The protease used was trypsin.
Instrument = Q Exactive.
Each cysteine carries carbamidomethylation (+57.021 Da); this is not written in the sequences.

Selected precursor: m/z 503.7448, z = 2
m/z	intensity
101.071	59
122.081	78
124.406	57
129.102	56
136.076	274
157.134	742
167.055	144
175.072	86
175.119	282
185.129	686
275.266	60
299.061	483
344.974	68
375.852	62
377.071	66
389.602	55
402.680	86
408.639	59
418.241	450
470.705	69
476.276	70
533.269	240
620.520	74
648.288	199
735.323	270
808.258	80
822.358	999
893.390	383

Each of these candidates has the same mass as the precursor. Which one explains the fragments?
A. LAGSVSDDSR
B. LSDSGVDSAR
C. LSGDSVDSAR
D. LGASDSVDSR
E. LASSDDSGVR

Answer: E, LASSDDSGVR. The b and y ion matches total 4 for A, 2 for B, 2 for C, 2 for D and 8 for E.

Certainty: 99%
Peak annotations: 157.134 a_2, 175.072 SS internal, 175.119 y_1, 185.129 b_2, 402.680 y_8-H2O 2+, 418.241 y_4, 533.269 y_5, 648.288 y_6, 735.323 y_7, 822.358 y_8, 893.390 y_9